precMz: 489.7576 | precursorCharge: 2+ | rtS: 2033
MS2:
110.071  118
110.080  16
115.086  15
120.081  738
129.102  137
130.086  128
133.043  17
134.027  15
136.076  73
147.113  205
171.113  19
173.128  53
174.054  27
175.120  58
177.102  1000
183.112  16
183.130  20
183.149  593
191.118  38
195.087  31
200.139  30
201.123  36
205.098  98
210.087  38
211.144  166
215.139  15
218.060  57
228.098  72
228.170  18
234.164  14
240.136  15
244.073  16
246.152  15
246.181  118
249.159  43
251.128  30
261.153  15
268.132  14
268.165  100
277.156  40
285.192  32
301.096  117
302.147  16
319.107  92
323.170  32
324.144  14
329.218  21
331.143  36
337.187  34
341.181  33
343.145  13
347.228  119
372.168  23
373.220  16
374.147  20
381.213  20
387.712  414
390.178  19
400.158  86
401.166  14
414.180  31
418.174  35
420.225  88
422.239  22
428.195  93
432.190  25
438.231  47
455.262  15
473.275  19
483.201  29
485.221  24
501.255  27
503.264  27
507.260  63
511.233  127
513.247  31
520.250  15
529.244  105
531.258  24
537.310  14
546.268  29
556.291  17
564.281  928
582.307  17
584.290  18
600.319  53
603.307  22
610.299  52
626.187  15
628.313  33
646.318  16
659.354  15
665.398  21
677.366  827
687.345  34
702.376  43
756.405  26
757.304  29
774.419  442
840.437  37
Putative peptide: GFPLGC[+57.0215]TVK (prob. 99%)
Modifications: carbamidomethylation on C6
Chemical formula: C44H71N11O12S
Calculated mass: 977.5004 Da
Mass error: +0.2 ppm
Order taken from the database: G1-F2
Explained peaks: 120.081 Imm-F, 129.102 y1-H2O, 130.086 y1-NH3, 133.043 Imm-C(cam), 147.113 y1, 171.113 int(LG), 173.128 int(TV-CO), 177.102 a2, 183.112 int(TV-H2O), 183.149 int(PL-CO), 201.123 int(TV), 205.098 b2, 211.144 int(PL), 218.060 int(GC[+57.0215]), 228.170 y2-H2O, 246.181 y2, 268.165 int(PLG), 301.096 int(GC[+57.0215]T-H2O), 302.147 b3, 319.107 int(GC[+57.0215]T), 329.218 y3-H2O, 331.143 int(LGC[+57.0215]), 347.228 y3, 387.712 y7(2+), 418.174 int(GC[+57.0215]TV), 428.195 int(PLGC[+57.0215]), 432.190 int(LGC[+57.0215]T), 507.260 y4, 529.244 int(PLGC[+57.0215]T), 546.268 y5-H2O, 564.281 y5, 628.313 int(PLGC[+57.0215]TV), 659.354 y6-H2O, 677.366 y6, 756.405 y7-H2O, 774.419 y7

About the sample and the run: Conditions of this sample: run type: standard. Fragmentation mode: HCD. The sample consists of synthetic peptides.